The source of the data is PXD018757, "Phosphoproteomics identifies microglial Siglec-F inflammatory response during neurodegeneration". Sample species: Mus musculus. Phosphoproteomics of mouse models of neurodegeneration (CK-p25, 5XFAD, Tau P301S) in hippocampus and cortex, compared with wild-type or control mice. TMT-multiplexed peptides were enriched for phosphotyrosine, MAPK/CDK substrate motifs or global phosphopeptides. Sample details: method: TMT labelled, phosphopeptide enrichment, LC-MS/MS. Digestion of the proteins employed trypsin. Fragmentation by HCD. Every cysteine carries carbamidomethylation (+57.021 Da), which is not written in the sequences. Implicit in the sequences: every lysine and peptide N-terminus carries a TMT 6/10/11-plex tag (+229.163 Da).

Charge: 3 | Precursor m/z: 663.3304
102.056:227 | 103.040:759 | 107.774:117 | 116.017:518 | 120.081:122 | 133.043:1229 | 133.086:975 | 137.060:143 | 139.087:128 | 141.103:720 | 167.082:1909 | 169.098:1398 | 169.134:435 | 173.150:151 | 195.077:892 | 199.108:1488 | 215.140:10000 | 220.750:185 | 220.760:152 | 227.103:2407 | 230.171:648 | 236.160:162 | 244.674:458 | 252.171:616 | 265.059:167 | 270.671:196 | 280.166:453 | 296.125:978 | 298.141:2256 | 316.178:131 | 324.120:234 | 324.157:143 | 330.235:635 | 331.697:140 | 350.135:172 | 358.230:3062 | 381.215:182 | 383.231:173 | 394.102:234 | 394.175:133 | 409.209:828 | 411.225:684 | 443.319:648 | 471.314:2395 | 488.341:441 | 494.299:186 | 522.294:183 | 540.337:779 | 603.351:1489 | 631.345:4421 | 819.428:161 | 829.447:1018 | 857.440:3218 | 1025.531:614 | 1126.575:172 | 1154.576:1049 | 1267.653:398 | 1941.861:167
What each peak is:
215.140  y2 +PV
358.230  b1 +Q
471.314  b2 +L
631.345  b3 +C
857.440  b5 +PE
1025.531  b7 +PA
1154.576  b8 +E
1267.653  b9 +I
330.235  a1
443.319  a2
603.351  a3
829.447  a5
1126.575  a8
141.103  internal PA-28
169.098  internal PA
199.108  internal PE-28
227.103  internal PE
265.059  internal S[Phospho]P
298.141  internal EPA
324.157  internal PEP
394.102  internal S[Phospho]PE
394.175  internal ILS[Phospho]
411.225  internal PAEI
102.056  imm(E)
133.043  imm(C(cam))
230.171  cleaved tag
Best hit: QLCPEPAEILS[Phospho]PEPV (prob. 0.99)
Molecular formula: C82[13C]4H140N18[15N]O30PS; Error: +5.9 ppm; Backbone bonds with an ion: 8 of 14; Protein: Guanine nucleotide exchange factor DBS (Mcf2l, Q64096); Residues: 1135-1149; Organism: Mus musculus; Precursor neutral mass: 1986.969 Da; Stretches of unproven order: P4-E5, P6-A7, L10-E13, P14-V15